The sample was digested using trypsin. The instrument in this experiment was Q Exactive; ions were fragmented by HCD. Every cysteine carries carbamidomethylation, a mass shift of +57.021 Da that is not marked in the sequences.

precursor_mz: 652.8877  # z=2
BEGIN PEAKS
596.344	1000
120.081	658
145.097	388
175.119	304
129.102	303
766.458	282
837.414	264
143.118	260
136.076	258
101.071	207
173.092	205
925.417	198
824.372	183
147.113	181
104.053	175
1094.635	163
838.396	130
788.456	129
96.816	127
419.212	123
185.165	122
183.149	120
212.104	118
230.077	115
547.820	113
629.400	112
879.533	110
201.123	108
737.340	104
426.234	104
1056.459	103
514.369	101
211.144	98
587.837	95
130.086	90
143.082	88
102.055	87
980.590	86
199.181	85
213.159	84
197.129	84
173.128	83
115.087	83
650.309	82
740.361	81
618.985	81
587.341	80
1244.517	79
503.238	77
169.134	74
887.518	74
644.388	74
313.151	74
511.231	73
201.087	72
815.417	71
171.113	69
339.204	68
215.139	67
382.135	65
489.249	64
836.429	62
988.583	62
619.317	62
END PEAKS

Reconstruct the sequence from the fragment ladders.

Neutral precursor mass: 1303.761 Da, from m/z 652.8877 at charge 2+.

From the C-terminus, the y series, with water plus one proton (19.018) as its origin:
y1 175.119: +156.101 = R
y ion 514.369: +339.250 = a stretch of undetermined residues
y ion 629.400: +115.031 = D
y ion 766.458: +137.058 = H
y ion 879.533: +113.075 = L/I
y ion 980.590: +101.057 = T
y ion 1094.635: +114.045 = N
From: last y ion; to: whole peptide (MH+); difference: 210.13 = maybe L/I + P; order not shown

We read the b series from the N-terminus, starting from a proton (1.007):
b2 211.144: +210.137 = maybe L/I + P; order not shown
b4 426.234: +215.090 = maybe N + T, or Q + S; order not shown

Reading, N- to C-terminus: {210.137}NTLHD{339.250}R (unresolved stretches are given as masses). L is written for L/I.

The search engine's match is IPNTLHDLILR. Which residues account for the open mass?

IP accounts for the 210.137 gap (calc. 210.137).
LIL accounts for the 339.250 gap (calc. 339.252).
Calculated mass 1303.761 Da; observed 1303.761 Da.

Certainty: confident, 99%
Assigned peaks: y1 (175.12); a2 (183.15); b2 (211.14); int. PNT (313.15); b4 (426.23); y4 (514.37); y9++ (547.82); y10-H2O++ (587.34); y10-NH3++ (587.84); y10++ (596.34); y5 (629.40); y6 (766.46); y7 (879.53); y8 (980.59); y9 (1094.64)